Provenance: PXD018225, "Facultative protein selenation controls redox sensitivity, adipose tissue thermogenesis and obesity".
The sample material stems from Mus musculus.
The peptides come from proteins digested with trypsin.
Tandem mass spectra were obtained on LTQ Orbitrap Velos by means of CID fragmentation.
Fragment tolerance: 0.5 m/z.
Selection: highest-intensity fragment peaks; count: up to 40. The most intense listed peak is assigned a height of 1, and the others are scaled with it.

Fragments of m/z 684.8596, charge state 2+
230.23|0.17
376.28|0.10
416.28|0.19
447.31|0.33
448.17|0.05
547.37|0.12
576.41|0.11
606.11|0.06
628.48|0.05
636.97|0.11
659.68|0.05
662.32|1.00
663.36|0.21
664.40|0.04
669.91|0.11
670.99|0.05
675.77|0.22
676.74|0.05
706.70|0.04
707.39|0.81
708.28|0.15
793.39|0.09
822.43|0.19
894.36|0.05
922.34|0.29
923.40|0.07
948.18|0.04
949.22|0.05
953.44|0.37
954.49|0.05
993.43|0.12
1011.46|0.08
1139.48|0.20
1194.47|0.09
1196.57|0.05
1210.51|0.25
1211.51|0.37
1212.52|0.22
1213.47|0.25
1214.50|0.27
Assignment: [TMT6plex]-WMDMEAK[TMT6plex]
Probability: 0.99
Runners-up: none found
Formula: C55[13C]8H99N11[15N]2O16S2
Theoretical neutral mass: 1367.6983 Da
Intensity explained: 63%
Backbone bonds with an ion: 6 of 6
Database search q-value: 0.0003
Species: Mus musculus
Order not shown by the fragments: none
Assigned peaks: 376.28 = y1 | 416.28 = b1 | 447.31 = y2 | 448.17 = y2+i | 547.37 = b2 | 576.41 = y3 | 662.32 = b3 | 663.36 = b3+i | 675.77 = precursor-18(2+) | 707.39 = y4 | 708.28 = y4+i | 793.39 = b4 | 822.43 = y5 | 894.36 = a5 | 922.34 = b5 | 923.40 = b5+i | 953.44 = y6 | 954.49 = y6+i | 993.43 = b6